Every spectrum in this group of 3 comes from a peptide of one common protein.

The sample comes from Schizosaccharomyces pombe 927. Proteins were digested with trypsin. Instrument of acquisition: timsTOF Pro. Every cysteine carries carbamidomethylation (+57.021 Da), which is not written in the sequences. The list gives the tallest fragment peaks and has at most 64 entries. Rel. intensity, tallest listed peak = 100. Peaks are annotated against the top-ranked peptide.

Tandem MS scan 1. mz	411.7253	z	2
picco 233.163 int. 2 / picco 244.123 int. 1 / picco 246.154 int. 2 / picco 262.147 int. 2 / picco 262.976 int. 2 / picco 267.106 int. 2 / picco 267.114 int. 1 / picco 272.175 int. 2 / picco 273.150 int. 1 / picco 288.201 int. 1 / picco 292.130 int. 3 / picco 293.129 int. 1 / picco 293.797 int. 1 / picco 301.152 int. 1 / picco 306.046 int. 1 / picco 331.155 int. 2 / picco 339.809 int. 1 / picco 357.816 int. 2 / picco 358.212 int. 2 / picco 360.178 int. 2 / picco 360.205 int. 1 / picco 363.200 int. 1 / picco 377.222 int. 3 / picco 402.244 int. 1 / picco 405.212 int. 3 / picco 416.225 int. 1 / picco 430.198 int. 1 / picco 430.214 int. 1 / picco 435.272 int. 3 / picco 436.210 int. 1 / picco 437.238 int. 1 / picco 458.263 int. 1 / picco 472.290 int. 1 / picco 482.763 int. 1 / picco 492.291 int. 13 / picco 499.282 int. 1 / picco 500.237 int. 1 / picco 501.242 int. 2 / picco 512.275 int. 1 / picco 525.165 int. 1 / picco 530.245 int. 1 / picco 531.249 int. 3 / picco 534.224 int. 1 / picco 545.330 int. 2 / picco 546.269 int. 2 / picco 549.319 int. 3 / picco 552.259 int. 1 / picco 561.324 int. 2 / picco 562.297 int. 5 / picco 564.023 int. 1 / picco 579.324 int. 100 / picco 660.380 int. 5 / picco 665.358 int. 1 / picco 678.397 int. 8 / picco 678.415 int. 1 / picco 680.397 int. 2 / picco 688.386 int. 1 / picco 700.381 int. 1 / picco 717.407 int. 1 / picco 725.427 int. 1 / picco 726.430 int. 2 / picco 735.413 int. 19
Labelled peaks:
- 288.20: y2
- 435.27: y3
- 492.29: y4
- 579.32: y5
- 678.40: y6
- 735.41: y7
- 331.16: b4
- 561.32: y5-H2O
- 562.30: y5-NH3
- 660.38: y6-H2O
- 717.41: y7-H2O
- 292.13: internal SGF
- 301.15: internal GVSG
- 405.21: internal SGFL
Best candidate: SGVSGFLR
Certainty: 99%

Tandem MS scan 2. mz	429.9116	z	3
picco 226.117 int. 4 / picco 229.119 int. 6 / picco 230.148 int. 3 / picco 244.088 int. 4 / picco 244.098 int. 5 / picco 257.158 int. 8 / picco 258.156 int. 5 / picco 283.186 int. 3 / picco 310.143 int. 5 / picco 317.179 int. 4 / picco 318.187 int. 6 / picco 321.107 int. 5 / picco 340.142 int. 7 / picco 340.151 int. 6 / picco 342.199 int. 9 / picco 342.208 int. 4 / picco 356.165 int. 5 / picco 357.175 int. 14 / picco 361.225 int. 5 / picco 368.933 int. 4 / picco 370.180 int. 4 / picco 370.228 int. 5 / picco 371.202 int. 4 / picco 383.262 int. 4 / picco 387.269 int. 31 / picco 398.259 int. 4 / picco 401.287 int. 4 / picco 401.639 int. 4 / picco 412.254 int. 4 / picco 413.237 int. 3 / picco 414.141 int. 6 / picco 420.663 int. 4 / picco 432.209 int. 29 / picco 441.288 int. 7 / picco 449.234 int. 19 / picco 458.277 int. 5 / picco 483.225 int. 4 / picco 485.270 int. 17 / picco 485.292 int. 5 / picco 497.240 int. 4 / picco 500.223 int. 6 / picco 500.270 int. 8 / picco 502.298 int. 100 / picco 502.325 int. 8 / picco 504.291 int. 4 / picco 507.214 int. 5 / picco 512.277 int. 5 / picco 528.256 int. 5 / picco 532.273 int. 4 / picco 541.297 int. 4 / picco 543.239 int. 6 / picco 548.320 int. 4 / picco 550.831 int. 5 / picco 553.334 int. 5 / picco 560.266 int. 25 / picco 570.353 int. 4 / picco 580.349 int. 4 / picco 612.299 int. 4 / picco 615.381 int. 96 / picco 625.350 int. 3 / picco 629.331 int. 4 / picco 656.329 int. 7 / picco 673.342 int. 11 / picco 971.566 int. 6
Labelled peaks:
- 387.27: y3
- 502.30: y4
- 615.38: y5
- 971.57: y8
- 317.18: b3
- 432.21: b4
- 560.27: b5
- 673.34: b6
- 257.16: y2-NH3
- 485.27: y4-NH3
- 543.24: b5-NH3
- 656.33: b6-NH3
- 532.27: a5
- 229.12: internal LD
- 230.15: internal TK
- 342.20: internal LLD
- 357.18: internal DQL
Best candidate: STKDQLLDLVR
Certainty: 99%

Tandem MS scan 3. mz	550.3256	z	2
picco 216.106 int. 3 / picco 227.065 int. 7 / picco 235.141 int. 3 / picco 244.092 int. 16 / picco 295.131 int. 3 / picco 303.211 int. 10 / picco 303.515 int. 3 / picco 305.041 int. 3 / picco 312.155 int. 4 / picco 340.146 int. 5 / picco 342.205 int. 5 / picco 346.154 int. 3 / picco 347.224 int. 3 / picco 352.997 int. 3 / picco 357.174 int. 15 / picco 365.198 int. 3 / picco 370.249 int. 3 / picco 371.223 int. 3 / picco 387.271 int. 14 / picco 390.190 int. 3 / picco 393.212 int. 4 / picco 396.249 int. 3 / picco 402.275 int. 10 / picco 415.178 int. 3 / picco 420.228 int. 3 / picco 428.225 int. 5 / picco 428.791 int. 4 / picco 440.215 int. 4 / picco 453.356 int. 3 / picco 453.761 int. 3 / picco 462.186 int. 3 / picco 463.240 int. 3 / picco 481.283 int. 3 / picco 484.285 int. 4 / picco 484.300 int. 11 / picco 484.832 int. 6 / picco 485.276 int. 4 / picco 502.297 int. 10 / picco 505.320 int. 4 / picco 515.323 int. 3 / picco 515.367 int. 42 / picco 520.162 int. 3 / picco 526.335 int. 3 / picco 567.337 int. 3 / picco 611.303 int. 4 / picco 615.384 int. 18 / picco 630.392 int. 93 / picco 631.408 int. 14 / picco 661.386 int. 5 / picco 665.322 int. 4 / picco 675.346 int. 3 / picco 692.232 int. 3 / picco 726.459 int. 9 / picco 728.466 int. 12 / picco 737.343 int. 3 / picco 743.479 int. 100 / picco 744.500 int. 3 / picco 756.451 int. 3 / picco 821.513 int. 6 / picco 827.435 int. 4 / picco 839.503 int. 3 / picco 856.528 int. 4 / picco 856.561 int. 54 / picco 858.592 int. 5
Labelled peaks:
- 303.21: y2
- 402.28: y3
- 515.37: y4
- 630.39: y5
- 743.48: y6
- 856.56: y7
- 428.79: y7²⁺
- 244.09: b2
- 357.17: b3
- 726.46: y6-NH3
- 484.30: y8-NH3²⁺
- 227.07: b2-NH3
- 340.15: b3-NH3
- 484.29: internal DLVR
Best candidate: DQLLDLVRK
Certainty: 99%

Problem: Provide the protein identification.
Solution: Stress response protein ish1 (ish1, Q9Y7X6).

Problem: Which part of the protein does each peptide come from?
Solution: STKDQLLDLVR (481-491), DQLLDLVRK (484-492), SGVSGFLR (623-630).

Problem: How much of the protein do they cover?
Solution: 3% of the sequence (20 out of 684 residues).